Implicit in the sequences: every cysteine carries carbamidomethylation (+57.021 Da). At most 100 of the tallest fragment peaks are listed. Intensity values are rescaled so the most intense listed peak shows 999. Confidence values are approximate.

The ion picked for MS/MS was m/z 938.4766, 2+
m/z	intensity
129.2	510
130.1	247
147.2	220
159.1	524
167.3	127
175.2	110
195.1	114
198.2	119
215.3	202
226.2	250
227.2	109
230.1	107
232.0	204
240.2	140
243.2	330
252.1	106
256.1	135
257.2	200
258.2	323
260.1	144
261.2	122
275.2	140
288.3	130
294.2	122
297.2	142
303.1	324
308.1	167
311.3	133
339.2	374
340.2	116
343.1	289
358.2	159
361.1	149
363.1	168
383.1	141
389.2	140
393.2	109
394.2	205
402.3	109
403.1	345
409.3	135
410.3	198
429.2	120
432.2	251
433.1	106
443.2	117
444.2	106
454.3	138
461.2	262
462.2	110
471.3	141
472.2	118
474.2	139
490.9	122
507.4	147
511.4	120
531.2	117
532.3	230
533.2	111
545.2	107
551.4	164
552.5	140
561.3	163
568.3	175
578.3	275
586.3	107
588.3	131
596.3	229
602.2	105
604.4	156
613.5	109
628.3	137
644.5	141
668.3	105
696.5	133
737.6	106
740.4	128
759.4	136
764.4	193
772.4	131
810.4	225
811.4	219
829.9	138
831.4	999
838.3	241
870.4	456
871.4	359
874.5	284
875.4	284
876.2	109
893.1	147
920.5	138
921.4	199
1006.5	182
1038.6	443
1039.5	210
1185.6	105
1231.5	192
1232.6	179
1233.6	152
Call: LECAAVGHPAPQIAWQK - 0.99
Molecular formula: C84H130N24O23S; Theoretical neutral mass: 1874.9461 Da; Precursor error: -4.0 ppm; Intensity explained: 31%; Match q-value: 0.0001
Labelled peaks: 129.2: y1-H2O, 147.2: y1, 159.1: imm W, 243.2: b2, 257.2: y2-H2O, 258.2: y2-NH3, 275.2: y2, 403.1: b3, 461.2: y3, 462.2: y3 13C, 471.3: y8^2, 474.2: b4, 532.3: y4, 545.2: b5, 588.3: y10^2, 628.3: y5-NH3, 737.6: y14^2, 838.3: b8, 870.4: y7, 1006.5: b10, 1038.6: y9, 1039.5: y9 13C, 1232.6: y11, 1233.6: y11 13C

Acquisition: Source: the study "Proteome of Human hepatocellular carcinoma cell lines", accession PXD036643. The analysed material came from Homo sapiens. Recorded for this sample: run type: fraction series; strain: HCCLM3; material: cultured cells; health: hepatocellular carcinoma; medium: DMEM with 10% fetal bovine serum; extract: whole-cell lysate tryptic peptides, high-pH reversed-phase fractionated; fraction: 5. The digestion used trypsin. Precursors were fragmented using HCD; instrument: Q Exactive HF. Fragment tolerance: 0.5 m/z.